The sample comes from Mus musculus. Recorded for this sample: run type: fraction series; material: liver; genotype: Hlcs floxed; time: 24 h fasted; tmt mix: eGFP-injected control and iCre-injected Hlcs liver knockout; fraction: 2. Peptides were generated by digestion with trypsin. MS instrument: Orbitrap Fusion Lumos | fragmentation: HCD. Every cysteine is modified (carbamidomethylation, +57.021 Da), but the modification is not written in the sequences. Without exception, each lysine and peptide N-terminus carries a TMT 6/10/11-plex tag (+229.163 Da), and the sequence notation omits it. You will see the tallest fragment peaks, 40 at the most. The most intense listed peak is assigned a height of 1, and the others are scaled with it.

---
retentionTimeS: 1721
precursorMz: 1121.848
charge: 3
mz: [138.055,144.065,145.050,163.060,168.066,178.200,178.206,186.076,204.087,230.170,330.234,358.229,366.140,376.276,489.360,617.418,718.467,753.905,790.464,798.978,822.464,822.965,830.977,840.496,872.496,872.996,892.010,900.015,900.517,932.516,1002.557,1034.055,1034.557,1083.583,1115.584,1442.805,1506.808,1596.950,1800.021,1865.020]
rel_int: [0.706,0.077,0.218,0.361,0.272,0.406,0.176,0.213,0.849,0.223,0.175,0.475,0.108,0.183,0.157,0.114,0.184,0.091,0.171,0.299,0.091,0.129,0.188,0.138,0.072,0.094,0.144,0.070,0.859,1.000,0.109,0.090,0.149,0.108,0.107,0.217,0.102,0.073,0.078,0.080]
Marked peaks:
| m/z | ion |
|---|---|
| 376.276 | y(1) |
| 489.360 | y(2) |
| 617.418 | y(3) |
| 718.467 | y(4) |
| 358.229 | b(1) |
| 330.234 | a(1) |
| 138.055 | HexNAc fragment |
| 144.065 | HexNAc fragment |
| 168.066 | HexNAc-2H2O |
| 186.076 | HexNAc-H2O |
| 204.087 | HexNAc |
| 366.140 | HexHexNAc |
| 830.977 | Y0(2+) |
| 932.516 | Y1(2+) |
| 1034.055 | Y2(2+) |
| 230.170 | intact tag |
| 1034.557 | Y2(2+) iso1 |
Proposed peptide: QPNM[+15.9949]N[+1702.5813]LTQLK
ID confidence: good
PTMs: oxidation on M4 and an N-glycan of composition HexNAc2Hex8 on N5
Formula: C130[13C]8H233N19[15N]2O71S
Monoisotopic mass: 3362.5197 Da
Share of listed intensity explained: 55%
Bond coverage: 5 of 9
From protein: Serum paraoxonase/arylesterase 2 (Pon2, Q62086)
Protein positions: 250-259
Residues the ladder does not order: P2-L6